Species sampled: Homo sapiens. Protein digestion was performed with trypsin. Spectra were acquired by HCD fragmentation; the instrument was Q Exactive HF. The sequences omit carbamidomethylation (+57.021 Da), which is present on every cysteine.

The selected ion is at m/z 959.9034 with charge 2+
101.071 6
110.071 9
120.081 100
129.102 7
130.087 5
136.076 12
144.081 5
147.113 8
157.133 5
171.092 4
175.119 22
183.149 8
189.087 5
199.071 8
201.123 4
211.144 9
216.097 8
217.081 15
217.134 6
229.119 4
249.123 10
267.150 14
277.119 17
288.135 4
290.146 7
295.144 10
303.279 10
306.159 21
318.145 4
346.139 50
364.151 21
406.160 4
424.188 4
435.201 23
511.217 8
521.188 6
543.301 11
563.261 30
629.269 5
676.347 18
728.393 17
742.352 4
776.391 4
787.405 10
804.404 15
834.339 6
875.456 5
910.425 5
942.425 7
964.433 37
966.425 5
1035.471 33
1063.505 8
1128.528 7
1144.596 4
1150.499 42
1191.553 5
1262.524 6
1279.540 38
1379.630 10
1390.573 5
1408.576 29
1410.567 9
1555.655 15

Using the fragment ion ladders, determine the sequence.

The precursor ion at m/z 959.9034 carries charge 2+, so its neutral mass is 1917.792 Da.

The y ladder begins at 19.018 (water plus a proton) and is read from the C-terminus:
y1 175.119: +156.101 = R
y2 306.159: +131.040 = M
y3 435.201: +129.042 = E
y4 563.261: +128.060 = Q
y5 676.347: +113.086 = L/I
y6 804.404: +128.057 = Q
y7 964.433: +160.029 = C(+57.02)
y8 1035.471: +71.038 = A
y9 1150.499: +115.028 = D
y10 1279.540: +129.041 = E
y11 1408.576: +129.036 = E
y12 1555.655: +147.079 = F
Going from the last y ion to the whole peptide (MH+): 363.14 = an open gap

Beginning at a proton (1.007), read the b ions from the N-terminus:
b2 217.081: +216.074 = a gap that could be D + T, or E + S
b3 364.151: +147.070 = F
b4 511.217: +147.066 = F

These steps get as far as {216.074}FFEEDACQLQEMR, leaving the gaps open. L is written for L/I.

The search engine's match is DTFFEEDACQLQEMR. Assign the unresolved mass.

216.074 Da is DT, whose residues add up to 216.075.
Peptide mass: 1917.787 Da (calculated).

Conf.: 99%
Ions assigned: imm. Q at 101.071, imm. F at 120.081, y1 at 175.119, a2 at 189.087, b2-H2O at 199.071, b2 at 217.081, int. TF at 249.123, int. FF-CO at 267.150, int. FE at 277.119, int. FF at 295.144, y2 at 306.159, b3-H2O at 346.139, b3 at 364.151, int. FEE at 406.160, int. FFE at 424.188, y3 at 435.201, b4 at 511.217, int. FEED at 521.188, y4 at 563.261, y5 at 676.347, y6 at 804.404, y7 at 964.433, y8 at 1035.471, y9 at 1150.499, y10-NH3 at 1262.524, y10 at 1279.540, y11-H2O at 1390.573, y11 at 1408.576, y12 at 1555.655